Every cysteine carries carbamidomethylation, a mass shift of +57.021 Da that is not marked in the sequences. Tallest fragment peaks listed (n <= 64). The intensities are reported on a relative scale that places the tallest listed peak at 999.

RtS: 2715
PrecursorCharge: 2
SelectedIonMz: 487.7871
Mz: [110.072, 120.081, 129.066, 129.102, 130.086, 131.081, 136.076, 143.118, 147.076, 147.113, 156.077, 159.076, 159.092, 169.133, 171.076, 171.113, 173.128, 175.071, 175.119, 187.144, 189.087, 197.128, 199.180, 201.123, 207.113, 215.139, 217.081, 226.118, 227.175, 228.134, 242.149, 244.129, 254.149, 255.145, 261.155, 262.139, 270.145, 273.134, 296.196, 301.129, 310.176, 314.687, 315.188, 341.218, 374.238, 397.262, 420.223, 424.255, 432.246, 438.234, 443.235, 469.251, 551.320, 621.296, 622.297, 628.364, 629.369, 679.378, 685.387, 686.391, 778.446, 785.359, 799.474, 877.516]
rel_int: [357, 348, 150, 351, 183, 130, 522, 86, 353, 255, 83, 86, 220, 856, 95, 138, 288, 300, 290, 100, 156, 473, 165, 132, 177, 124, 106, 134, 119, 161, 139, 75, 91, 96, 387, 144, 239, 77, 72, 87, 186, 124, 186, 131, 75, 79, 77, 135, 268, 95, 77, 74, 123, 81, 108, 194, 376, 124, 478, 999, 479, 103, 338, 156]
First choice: PVVQIQYK (99%)
PTMs: none
Theoretical neutral mass: 973.5597 Da
Matched intensity: 31%
Cleavages seen: 7 of 7
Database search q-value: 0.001
From protein: Transcriptional coregulator SSA1 (A0A0F7SQV1)
Residues: 101-108
Protein's organism: Phaffia rhodozyma
Neutral mass: 973.560 Da
Identified fragments: a2 (169.133); Y immonium (136.076); y6 (778.446); b2 (197.128); y1-18 (129.102); y1 (147.113); y2 (310.176); y1-17 (130.086); y7 (877.516); b4 (424.255); int. VQI (341.218); y5 (679.378); y4 (551.320); y3 (438.234); y3-18 (420.223); b3 (296.196)

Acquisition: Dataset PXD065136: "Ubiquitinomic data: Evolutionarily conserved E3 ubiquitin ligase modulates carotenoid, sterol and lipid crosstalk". Sampled organism(s): Phaffia rhodozyma. Sample details: strain: CBS 6938; material: cells; time: 12 h culture; extract: K-ε-GG ubiquitin remnant peptide enrichment. Proteolytic enzyme: trypsin. These are HCD spectra acquired on Q Exactive HF-X.